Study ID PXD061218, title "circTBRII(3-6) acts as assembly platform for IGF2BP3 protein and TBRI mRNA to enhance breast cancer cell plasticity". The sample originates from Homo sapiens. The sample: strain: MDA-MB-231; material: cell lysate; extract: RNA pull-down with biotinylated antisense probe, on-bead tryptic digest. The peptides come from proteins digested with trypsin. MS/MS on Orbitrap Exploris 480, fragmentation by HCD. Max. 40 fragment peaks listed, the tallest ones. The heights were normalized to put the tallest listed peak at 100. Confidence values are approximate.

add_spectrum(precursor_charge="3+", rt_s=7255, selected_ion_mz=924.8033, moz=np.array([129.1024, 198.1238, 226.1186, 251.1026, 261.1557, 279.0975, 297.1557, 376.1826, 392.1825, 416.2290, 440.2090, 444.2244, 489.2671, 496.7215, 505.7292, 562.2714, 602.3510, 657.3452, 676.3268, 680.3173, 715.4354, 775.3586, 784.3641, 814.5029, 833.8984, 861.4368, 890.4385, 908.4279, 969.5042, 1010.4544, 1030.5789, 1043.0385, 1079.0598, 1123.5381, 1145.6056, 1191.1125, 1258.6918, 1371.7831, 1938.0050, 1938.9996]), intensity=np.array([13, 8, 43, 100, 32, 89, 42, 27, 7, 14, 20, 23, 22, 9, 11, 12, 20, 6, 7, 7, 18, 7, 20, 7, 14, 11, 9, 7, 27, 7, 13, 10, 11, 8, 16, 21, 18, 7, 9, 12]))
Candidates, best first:
1. DYIPQAFPGGHSMILDSEVLLIDNK, 99%
Modified residues: none | Elemental formula: C125H194N30O39S | Calculated monoisotopic mass: 2771.3840 Da | Bond coverage: 14 of 24 | Measured neutral mass: 2771.388 Da
Marked peaks: 129.1024 is y1-H2O+, 198.1238 is internal-PQ-CO, 226.1186 is internal-PQ, 251.1026 is a2+, 261.1557 is y2+, 279.0975 is b2+, 297.1557 is internal-PQA, 376.1826 is y3+, 392.1825 is b3+, 444.2244 is internal-PQAF, 489.2671 is y4+, 602.3510 is y5+, 715.4354 is y6+, 814.5029 is y7+, 969.5042 is y18++, 1030.5789 is y9+, 1043.0385 is y19++, 1145.6056 is y10+, 1191.1125 is y22++, 1258.6918 is y11+, 1371.7831 is y12+, 1938.0050 is y18+, 1938.9996 is y18+ iso1